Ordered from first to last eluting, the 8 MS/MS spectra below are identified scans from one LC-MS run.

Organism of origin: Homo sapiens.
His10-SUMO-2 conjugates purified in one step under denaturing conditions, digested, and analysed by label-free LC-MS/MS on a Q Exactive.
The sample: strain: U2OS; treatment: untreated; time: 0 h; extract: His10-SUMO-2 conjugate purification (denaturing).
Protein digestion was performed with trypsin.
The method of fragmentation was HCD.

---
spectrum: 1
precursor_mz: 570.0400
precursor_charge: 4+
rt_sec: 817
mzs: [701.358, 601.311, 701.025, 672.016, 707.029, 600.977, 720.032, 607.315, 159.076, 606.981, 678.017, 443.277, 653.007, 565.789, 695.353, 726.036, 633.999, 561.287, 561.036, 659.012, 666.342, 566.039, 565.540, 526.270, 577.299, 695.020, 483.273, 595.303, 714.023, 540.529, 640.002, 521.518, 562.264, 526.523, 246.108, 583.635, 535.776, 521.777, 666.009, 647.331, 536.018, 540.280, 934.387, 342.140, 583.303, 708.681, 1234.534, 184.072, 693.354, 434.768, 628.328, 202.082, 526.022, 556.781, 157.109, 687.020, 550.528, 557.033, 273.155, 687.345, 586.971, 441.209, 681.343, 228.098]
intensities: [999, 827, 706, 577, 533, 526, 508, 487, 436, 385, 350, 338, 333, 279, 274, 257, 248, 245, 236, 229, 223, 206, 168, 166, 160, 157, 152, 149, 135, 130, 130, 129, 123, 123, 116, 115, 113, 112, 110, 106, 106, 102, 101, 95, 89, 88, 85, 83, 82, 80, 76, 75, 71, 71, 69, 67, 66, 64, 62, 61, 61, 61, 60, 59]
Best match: TGSGGVASSSESNRDRRERLR
Certainty: fairly high
Identified fragments: 157.11 (y1-H2O+), 159.08 (b2+), 184.07 (internal-GSG-H2O), 202.08 (internal-GSG), 228.10 (b3-H2O+), 246.11 (b3+), 342.14 (b5-H2O+), 434.77 (y6-NH3++), 441.21 (b6-H2O+), 443.28 (y6++), 565.54 (parent-H2O++++), 565.79 (parent-NH3++++), 566.04 (parent-NH3++++ isotope), 583.30 (y14+++), 583.64 (y14+++ isotope), 606.98 (y15+++), 607.32 (y15+++ isotope), 640.00 (y16+++), 659.01 (y17+++), 678.02 (y18+++), 707.03 (y19+++), 726.04 (y20+++)

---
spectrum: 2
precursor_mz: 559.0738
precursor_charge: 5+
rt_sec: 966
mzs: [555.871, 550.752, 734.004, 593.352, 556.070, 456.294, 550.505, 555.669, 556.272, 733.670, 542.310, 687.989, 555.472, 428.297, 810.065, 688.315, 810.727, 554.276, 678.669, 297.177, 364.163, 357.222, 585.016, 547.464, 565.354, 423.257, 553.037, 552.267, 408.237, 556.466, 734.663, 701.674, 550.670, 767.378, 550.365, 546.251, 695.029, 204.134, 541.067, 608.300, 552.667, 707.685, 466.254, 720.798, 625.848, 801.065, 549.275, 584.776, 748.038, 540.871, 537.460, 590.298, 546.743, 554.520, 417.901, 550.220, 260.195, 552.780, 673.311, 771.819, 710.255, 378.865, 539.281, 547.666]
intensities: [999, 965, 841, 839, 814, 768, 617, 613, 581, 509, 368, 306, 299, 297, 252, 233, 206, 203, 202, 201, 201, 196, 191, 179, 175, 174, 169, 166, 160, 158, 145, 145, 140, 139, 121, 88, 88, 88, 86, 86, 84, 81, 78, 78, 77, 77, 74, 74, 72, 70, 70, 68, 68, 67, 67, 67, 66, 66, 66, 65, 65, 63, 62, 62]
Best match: RSLVHHQRVHTGERPYQC(+57.02)GEC(+57.02)GK
Certainty: fairly high
Identified fragments: 204.13 (y2+), 297.18 (b5++), 357.22 (b3+), 364.16 (y3+), 428.30 (a4+), 456.29 (b4+), 550.22 (y5+), 555.47 (parent-H2O^5), 555.67 (parent-NH3^5), 555.87 (parent-NH3^5 isotope), 556.07 (parent-NH3^5 2nd isotope), 556.27 (parent-NH3^5 3rd isotope), 565.35 (a5+), 593.35 (b5+), 625.85 (b10++), 687.99 (y17+++), 710.26 (y6+), 720.80 (y12++), 733.67 (y18+++), 734.00 (y18+++ isotope), 748.04 (b18+++), 810.07 (b20+++)

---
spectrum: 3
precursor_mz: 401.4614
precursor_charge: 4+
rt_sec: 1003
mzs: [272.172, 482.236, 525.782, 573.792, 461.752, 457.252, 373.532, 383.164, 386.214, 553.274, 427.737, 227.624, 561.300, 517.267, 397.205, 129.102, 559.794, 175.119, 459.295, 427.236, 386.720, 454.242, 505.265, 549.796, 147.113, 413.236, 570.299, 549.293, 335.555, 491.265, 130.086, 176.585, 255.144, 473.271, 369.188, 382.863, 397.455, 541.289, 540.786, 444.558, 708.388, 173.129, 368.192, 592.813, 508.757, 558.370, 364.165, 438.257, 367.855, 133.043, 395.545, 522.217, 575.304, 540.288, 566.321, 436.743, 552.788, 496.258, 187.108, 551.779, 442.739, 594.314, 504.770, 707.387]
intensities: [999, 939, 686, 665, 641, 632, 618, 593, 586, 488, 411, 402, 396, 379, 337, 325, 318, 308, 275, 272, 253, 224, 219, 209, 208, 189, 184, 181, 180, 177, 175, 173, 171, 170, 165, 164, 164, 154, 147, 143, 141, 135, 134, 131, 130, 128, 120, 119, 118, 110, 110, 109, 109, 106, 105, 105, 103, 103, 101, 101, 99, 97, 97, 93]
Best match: (-17.03)-QRDVAQARTHANPR
Certainty: high
Identified fragments: 175.12 (y1+), 255.14 (y2-NH3+), 272.17 (y2+), 369.19 (y3-NH3+), 382.86 (b10+++), 383.16 (b3+), 386.21 (y3+), 397.21 (parent-NH3++++), 397.46 (parent-NH3++++ isotope), 444.56 (b12+++), 454.24 (a4+), 457.25 (y4+), 461.75 (y8++), 482.24 (b4+), 496.26 (b9-H2O++), 505.27 (b9++), 517.27 (y9-NH3++), 525.78 (y9++), 552.79 (y10-NH3++), 553.27 (b5+), 561.30 (y10++), 573.79 (b10++), 594.31 (y5+)

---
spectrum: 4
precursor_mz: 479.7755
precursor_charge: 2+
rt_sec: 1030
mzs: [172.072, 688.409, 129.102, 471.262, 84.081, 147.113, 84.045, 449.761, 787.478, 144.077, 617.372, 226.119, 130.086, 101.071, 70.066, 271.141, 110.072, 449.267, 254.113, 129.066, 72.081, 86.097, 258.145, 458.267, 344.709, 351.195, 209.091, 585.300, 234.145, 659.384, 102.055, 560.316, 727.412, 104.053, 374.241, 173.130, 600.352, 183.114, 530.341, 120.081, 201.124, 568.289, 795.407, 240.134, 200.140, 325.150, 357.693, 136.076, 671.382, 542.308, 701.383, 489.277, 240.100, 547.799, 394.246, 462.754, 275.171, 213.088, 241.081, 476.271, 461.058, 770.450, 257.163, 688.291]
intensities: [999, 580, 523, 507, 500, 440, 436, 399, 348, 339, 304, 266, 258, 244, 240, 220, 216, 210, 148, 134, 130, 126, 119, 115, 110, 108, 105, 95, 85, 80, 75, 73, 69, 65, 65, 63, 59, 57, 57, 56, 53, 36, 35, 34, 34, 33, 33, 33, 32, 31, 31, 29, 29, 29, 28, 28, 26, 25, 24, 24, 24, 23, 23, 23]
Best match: (+43.01)-QVASRVQK
Certainty: high
Identified fragments: 72.08 (immonium V), 84.05 (immonium Q-NH3), 84.08 (immonium K-NH3), 101.07 (immonium Q), 129.10 (y1-H2O+), 130.09 (y1-NH3+), 144.08 (a1+), 147.11 (y1+), 172.07 (b1+), 254.11 (b2-NH3+), 257.16 (y4-NH3++), 258.15 (y2-NH3+), 271.14 (b2+), 275.17 (y2+), 325.15 (b3-NH3+), 344.71 (y6++), 374.24 (y3+), 394.25 (y7++), 471.26 (parent-NH3++), 530.34 (y4+), 568.29 (b5-NH3+), 600.35 (y5-NH3+), 617.37 (y5+), 671.38 (y6-NH3+), 688.41 (y6+), 770.45 (y7-NH3+), 787.48 (y7+), 795.41 (b7-NH3+)

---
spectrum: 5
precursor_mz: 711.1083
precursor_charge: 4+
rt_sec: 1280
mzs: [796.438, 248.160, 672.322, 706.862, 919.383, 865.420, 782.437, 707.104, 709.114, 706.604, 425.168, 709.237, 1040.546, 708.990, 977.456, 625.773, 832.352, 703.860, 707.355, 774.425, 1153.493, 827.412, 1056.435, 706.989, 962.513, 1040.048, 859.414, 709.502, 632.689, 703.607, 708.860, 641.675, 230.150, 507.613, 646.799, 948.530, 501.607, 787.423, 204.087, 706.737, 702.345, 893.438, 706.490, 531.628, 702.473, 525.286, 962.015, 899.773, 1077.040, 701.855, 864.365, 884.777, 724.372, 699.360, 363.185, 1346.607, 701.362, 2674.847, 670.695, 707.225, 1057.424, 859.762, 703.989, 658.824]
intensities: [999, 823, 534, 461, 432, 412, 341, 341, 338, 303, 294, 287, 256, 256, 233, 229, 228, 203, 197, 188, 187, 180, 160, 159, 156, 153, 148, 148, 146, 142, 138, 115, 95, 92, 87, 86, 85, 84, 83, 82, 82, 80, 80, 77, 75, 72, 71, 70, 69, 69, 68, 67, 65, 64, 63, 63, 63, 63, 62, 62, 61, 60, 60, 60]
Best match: RKSESSPIVRHAATAPPHSC(+57.02)PPDDTK
Certainty: fairly high
Identified fragments: 230.15 (y2-H2O+), 248.16 (y2+), 363.19 (y3+), 425.17 (internal-PPDD), 507.61 (b14+++), 625.77 (y11++), 641.68 (b18+++), 670.70 (b19+++), 672.32 (y6+), 706.60 (parent-H2O++++), 706.86 (parent-NH3++++), 787.42 (b15-H2O++), 796.44 (b15++), 832.35 (y7+), 865.42 (b24+++), 919.38 (y8+), 962.02 (b18++), 962.51 (b18++ isotope), 1056.44 (y9+), 1077.04 (b20-NH3++), 1153.49 (y10+)

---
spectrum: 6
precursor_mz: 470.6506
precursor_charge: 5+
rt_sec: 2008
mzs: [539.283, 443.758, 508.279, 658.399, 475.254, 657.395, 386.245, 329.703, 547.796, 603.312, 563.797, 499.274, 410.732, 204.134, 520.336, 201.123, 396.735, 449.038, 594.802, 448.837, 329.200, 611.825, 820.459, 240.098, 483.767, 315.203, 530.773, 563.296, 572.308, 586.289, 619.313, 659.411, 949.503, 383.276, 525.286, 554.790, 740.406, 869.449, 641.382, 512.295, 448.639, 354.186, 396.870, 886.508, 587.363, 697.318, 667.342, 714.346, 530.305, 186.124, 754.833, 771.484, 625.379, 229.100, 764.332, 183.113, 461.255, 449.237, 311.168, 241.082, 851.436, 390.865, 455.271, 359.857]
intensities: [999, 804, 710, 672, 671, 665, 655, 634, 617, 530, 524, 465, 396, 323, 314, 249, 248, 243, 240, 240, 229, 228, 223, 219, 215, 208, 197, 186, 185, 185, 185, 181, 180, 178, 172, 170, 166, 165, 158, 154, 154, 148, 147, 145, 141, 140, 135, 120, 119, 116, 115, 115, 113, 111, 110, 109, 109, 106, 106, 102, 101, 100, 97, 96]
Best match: LLRHHYEQQQEDLARNLGK as its M+1 isotope
Certainty: fairly high
Identified fragments: 186.12 (y2-H2O+), 204.13 (y2+), 329.20 (b5++), 329.70 (y6++), 359.86 (b8+++), 383.28 (b3+), 386.25 (y7++), 410.73 (b6++), 443.76 (y8++), 455.27 (internal-LARN), 475.25 (b7++), 499.27 (y9-H2O++), 508.28 (y9++), 520.34 (b4+), 530.77 (b8-NH3++), 539.28 (b8++), 563.80 (y10-NH3++), 572.31 (y10++), 587.36 (y5+), 594.80 (b9-NH3++), 603.31 (b9++), 657.40 (b5+), 658.40 (y6+), 667.34 (b10++), 771.48 (y7+), 820.46 (b6+), 886.51 (y8+), 949.50 (b7+)

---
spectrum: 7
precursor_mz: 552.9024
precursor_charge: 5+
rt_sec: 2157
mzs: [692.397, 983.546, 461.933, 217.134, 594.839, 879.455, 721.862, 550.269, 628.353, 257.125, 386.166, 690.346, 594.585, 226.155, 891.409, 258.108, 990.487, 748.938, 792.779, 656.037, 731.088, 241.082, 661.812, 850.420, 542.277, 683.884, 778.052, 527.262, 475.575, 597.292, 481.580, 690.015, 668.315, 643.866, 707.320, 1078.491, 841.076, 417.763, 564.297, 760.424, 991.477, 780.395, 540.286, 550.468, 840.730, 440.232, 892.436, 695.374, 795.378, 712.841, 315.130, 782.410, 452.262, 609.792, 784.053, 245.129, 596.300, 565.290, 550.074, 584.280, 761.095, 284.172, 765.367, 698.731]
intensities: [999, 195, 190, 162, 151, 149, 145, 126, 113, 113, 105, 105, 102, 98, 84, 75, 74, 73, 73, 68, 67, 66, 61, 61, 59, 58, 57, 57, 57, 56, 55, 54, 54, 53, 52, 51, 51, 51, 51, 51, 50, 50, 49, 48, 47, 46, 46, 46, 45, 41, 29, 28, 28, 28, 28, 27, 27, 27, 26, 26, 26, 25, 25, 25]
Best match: AGQEPSPKPGTDVIPAAPRKPREFSK
Certainty: fairly high
Identified fragments: 257.13 (b3+), 315.13 (internal-GQE), 386.17 (b4+), 461.93 (y12+++), 596.30 (internal-PKPGTD), 643.87 (y11++), 656.04 (y18+++), 683.88 (y12-NH3++), 692.40 (y12++), 698.73 (y19+++), 731.09 (y20+++), 748.94 (y13++), 983.55 (y18++)

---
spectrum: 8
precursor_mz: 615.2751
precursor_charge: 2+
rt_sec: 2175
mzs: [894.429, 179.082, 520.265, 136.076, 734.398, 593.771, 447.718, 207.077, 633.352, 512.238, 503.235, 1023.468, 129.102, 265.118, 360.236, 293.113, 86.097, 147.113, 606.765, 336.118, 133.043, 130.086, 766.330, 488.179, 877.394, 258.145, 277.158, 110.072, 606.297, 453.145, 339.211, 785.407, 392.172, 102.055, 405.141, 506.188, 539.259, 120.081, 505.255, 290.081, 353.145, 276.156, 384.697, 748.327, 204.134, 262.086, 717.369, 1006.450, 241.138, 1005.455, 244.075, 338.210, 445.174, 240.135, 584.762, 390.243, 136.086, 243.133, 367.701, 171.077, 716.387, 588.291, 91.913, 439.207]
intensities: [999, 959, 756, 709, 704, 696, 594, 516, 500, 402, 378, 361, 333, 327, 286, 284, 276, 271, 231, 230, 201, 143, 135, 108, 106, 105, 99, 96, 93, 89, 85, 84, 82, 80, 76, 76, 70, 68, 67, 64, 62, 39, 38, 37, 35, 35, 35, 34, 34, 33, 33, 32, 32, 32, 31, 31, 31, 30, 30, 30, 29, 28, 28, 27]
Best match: (+43.01)-YEC(+57.02)TIC(+57.02)GRK
Certainty: high
Identified fragments: 86.10 (immonium L/I), 102.06 (immonium E), 129.10 (y1-H2O+), 130.09 (y1-NH3+), 133.04 (immonium C(cam)), 136.08 (immonium Y), 147.11 (y1+), 179.08 (a1+), 207.08 (b1+), 244.08 (internal-C(+57.02)T-H2O), 262.09 (internal-C(+57.02)T), 290.08 (internal-EC(+57.02)), 336.12 (b2+), 360.24 (y3+), 367.70 (y6++), 439.21 (y7-NH3++), 447.72 (y7++), 503.24 (y4-NH3+), 512.24 (y8++), 520.27 (y4+), 606.77 (parent-NH3++), 633.35 (y5+), 716.39 (y6-H2O+), 717.37 (y6-NH3+), 734.40 (y6+), 877.39 (y7-NH3+), 894.43 (y7+), 1005.46 (y8-H2O+), 1006.45 (y8-NH3+), 1023.47 (y8+)